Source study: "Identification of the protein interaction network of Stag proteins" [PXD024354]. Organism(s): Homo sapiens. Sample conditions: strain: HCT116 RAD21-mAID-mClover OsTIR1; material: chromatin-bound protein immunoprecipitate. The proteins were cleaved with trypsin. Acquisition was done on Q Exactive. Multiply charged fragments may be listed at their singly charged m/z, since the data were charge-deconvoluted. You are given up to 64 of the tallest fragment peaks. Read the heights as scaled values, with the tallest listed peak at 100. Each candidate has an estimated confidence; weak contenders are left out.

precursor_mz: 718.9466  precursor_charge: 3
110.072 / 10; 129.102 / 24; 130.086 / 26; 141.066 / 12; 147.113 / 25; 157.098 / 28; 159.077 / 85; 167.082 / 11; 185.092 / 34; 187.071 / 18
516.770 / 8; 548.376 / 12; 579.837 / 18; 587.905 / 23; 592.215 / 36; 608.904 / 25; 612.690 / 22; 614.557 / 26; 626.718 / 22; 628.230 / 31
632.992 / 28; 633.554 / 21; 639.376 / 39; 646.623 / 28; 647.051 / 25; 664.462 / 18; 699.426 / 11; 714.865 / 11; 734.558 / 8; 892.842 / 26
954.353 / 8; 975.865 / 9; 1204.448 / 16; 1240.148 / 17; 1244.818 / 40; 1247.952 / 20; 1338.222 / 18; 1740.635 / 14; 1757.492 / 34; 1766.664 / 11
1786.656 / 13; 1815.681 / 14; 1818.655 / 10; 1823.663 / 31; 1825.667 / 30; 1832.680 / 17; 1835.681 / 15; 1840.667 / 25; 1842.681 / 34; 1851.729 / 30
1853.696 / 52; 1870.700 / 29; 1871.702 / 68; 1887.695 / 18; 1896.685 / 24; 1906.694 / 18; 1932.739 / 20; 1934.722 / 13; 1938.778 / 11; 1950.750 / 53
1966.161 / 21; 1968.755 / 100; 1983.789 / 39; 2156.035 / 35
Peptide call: DAPSSSSSNSTSNEASGTSSEK plus a calcium ion in place of two protons (+37.947 Da), site not determined - possible, 40%
Observed mass: 2153.818 Da
Labelled peaks:
y(1)-H2O	129.102
y(1)-NH3	130.086
y(1)	147.113
a(2)	159.077
b(2)	187.071
y(18)++	892.842
y(18)-H2O	1766.664
y(19)-H2O	1853.696
y(19)	1871.702
y(20)-H2O	1950.750
y(20)	1968.755